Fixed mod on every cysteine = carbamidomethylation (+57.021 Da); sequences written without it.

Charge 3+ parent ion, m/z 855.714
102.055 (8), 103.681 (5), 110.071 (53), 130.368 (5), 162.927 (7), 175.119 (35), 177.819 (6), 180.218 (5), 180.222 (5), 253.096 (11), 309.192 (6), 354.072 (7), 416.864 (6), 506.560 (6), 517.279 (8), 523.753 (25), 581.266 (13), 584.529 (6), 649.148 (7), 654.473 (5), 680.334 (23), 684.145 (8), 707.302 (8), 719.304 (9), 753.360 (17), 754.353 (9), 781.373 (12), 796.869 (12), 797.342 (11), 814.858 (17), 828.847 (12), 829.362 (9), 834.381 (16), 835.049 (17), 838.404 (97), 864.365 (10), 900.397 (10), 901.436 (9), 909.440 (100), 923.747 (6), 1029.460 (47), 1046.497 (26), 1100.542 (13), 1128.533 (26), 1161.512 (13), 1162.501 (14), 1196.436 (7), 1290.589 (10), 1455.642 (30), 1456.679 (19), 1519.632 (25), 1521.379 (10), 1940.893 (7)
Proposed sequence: [Acetyl]-AEPRQEFEVM[Oxidation]EDHAGTYGLGDR
Posterior probability: 0.99
Other possibilities: -
Mods: acetylation on the N-terminus and oxidation on M10 | Intensity explained: 64% | Backbone bonds with an ion: 9 of 21 | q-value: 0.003 | Measured neutral mass: 2564.120 Da
Explained peaks:
ion	m/z
imm E	102.06
imm H	110.07
y1	175.12
y10++	523.75
y11++	581.27
y6	680.33
y13++	719.30
y7	781.37
b13++	828.85
p-CH4SO+++	834.38
y8	838.40
b14++	864.37
y9	909.44
b8	1029.46
y10	1046.50
b9	1128.53
b12-CH4SO	1455.64
b12	1519.63

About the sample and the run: The sample material stems from Homo sapiens. The sample: material: brain entorhinal cortex; extract: Tau immunoprecipitate, Triton-soluble, in-gel digest; fraction: gel band 45. Proteins were subjected to digestion with trypsin. Measured on LTQ Orbitrap Velos (HCD).